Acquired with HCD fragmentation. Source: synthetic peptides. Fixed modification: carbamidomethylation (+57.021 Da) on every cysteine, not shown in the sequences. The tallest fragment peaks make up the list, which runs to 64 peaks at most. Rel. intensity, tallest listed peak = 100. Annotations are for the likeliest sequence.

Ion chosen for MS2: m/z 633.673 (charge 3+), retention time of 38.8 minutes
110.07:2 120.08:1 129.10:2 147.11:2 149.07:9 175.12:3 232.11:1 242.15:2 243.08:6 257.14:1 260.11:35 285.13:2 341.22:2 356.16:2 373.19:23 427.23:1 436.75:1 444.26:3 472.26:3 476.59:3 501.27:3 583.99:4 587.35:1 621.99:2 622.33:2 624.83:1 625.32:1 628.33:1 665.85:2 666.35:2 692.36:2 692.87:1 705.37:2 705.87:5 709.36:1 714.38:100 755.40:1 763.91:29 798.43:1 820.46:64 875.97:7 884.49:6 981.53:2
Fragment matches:
y(1) +R	175.12
y(5)	587.35
y(7)^2 +RE	436.75
y(8)^2 +E	501.27
y(11)^2 +SIE	665.85
y(12)^2 +P	714.38
y(13)^2 +V	763.91
y(14)^2 +L	820.46
y(15)^2 +Q	884.49
b(2) +MQ	260.11
b(3) +L	373.19
b(4) +V	472.26
y(12)-18^2	705.37
y(12)-17^2	705.87
y(13)-17^2	755.40
y(15)-17^2	875.97
b(2)-17	243.08
b(3)-17	356.16
a(2)	232.11
a(4)	444.26
internal QL	242.15
internal QLV	341.22
y(11)^2 iso1	666.35
Rank 1: MQLVPSIEERETPLTR (99%)
Mods: none | Calculated monoisotopic mass: 1897.9931 Da | Neutral mass: 1897.997 Da | Order not fixed by the main ion series: S6-E8, R10-E11, T12-T15